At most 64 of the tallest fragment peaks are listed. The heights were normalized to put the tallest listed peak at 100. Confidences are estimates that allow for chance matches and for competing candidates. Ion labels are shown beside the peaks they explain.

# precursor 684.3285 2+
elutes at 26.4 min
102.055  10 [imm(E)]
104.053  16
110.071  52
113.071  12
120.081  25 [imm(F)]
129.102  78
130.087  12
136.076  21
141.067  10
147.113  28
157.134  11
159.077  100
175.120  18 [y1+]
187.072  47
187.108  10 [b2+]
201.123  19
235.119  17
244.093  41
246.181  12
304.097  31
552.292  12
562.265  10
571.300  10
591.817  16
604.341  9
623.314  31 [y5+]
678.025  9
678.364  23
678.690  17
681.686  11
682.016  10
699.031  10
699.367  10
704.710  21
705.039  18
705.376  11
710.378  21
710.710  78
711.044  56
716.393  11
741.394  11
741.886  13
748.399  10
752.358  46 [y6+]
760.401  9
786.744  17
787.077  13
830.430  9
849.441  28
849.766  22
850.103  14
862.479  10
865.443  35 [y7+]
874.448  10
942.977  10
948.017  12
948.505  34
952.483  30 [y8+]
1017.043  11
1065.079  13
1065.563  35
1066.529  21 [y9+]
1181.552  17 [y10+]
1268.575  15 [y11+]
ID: VSDNSLEATFER (confidence 99%)
Calculated mass: 1366.6365 Da; Precursor mass error: +4.4 ppm; Bonds covered: 8 of 11; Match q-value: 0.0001; Protein: A-type ATP synthase subunit E (atpE, Q6LYF0); Taxon: Methanococcus maripaludis; Precursor neutral mass: 1366.642 Da

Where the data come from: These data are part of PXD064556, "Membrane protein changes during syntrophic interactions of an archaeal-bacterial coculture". The study's record names Nitratidesulfovibrio vulgaris str. Hildenborough and Methanococcus maripaludis S2. Recorded for this sample: treatment: monoculture; material: whole cells; medium: CCMA medium, anaerobic, 37 °C; time: stationary phase. Proteolysis: trypsin. Spectra from Orbitrap Exploris 480, fragmentation method HCD.